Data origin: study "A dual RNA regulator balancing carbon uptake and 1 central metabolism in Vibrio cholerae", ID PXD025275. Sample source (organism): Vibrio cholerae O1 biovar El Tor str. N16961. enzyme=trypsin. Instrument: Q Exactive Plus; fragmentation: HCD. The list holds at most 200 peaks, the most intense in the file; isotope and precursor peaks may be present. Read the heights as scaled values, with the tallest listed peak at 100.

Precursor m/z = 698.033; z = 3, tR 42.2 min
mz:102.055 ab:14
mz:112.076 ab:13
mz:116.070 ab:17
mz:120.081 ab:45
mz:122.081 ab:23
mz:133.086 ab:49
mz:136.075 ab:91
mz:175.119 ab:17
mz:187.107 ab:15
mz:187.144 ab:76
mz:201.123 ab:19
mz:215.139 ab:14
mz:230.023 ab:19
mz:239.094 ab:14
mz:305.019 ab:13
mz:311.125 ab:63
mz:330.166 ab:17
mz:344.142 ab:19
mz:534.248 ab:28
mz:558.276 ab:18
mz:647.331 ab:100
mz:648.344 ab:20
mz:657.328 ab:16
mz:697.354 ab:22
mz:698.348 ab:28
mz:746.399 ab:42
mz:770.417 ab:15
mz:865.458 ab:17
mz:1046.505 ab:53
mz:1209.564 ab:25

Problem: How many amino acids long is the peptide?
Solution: Residues: 18.

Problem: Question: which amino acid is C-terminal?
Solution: R, arginine.

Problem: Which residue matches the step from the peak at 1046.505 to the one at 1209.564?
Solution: Measured gap 163.059 versus residue mass 163.063: a match to tyrosine (Y).

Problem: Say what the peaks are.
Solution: 102.055 immonium E | 136.075 immonium Y | 175.119 y1 | 187.144 a2 | 215.139 b2 | 330.166 b3 | 344.142 internal DLD | 534.248 y4 | 558.276 b5 | 647.331 y5 | 746.399 y6 | 770.417 b7 | 1046.505 y9 | 1209.564 y10

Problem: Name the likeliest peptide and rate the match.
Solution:
#1 TLDLDIVLYGNEVIETER - 0.99